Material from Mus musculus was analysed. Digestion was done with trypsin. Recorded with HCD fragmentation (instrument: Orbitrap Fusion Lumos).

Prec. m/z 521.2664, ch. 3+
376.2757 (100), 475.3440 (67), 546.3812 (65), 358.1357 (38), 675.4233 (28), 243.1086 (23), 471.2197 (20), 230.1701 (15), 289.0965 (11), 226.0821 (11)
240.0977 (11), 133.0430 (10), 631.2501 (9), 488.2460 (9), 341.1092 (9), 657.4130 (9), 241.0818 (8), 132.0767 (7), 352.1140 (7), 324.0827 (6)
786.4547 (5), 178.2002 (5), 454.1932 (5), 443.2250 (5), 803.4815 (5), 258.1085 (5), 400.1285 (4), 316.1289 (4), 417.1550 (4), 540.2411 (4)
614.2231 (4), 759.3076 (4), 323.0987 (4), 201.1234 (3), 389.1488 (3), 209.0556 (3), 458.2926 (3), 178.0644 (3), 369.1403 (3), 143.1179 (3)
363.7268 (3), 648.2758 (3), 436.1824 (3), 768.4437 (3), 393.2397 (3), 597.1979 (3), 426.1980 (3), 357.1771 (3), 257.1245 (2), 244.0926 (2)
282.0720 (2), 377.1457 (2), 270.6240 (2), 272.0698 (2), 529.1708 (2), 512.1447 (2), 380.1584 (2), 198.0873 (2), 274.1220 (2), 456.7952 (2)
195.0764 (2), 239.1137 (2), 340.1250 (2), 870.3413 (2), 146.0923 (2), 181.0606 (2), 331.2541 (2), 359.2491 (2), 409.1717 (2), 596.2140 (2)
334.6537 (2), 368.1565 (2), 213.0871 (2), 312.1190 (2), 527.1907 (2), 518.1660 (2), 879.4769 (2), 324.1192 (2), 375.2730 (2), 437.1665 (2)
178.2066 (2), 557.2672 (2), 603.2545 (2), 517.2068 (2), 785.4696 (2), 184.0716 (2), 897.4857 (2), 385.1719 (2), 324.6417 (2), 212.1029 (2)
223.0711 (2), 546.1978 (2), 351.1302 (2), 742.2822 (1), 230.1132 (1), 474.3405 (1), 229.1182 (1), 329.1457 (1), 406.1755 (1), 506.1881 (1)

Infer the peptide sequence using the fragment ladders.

The precursor ion at m/z 521.2664 carries charge 3+, so its neutral mass is 1560.777 Da.

y ladder, starting at 19.018 for water plus a proton, read from the C-terminus:
y1 376.2757: +357.2579 = K(+229.16)
y2 475.3440: +99.0683 = V
y3 546.3812: +71.0372 = A
y4 675.4233: +129.0421 = E
y5 803.4815: +128.0582 = Q
Between the last y ion and the whole peptide (MH+): 758.30 = unidentified residues

b series, reading in from the N-terminus, initial value a proton (1.007):
b2 243.1086: +242.1013 = a gap consistent with N + Q
b3 358.1357: +115.0271 = D
b4 471.2197: +113.0840 = L/I
b5 631.2501: +160.0304 = C(+57.02)
b6 759.3076: +128.0575 = Q

Reading, N- to C-terminus: [242.1013 Da]DLC(cam)QQEAVK(tmt) (unresolved stretches are given as masses). L is written for L/I.

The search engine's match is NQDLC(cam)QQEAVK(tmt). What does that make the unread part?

The gap of 242.1013 is NQ, calculated 242.102.
Calculated mass 1560.777 Da; observed 1560.777 Da.

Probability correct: 0.99
Annotated peaks: y_1 at 376.2757 | y_2 at 475.3440 | y_3 at 546.3812 | b_3 at 358.1357 | y_4 at 675.4233 | b_2 at 243.1086 | b_4 at 471.2197 | intact tag at 230.1701 | int C(cam)Q at 289.0965 | b_2-NH3 at 226.0821 | int QE-H2O at 240.0977 | immonium C(cam) at 133.0430 | b_5 at 631.2501 | b_3-NH3 at 341.1092 | y_4-H2O at 657.4130 | y_5-NH3 at 786.4547 | b_4-NH3 at 454.1932 | a_4 at 443.2250 | y_5 at 803.4815 | int QE at 258.1085 | int C(cam)QQ at 417.1550 | b_5-NH3 at 614.2231 | b_6 at 759.3076 | int DL-CO at 201.1234 | int DLC(cam) at 389.1488 | y_5-H2O++ at 393.2397 | int QDL at 357.1771 | int QQ at 257.1245 | int QD at 244.0926 | int LC(cam) at 274.1220 | b_3-H2O at 340.1250 | b_7-NH3 at 870.3413 | y_1-NH3 at 359.2491 | a_5 at 603.2545 | int QDLC(cam) at 517.2068 | y_5-H2O at 785.4696 | int C(cam)QQE at 546.1978 | b_6-NH3 at 742.2822 | int QE-CO at 230.1132 | int DL at 229.1182 | int QEA at 329.1457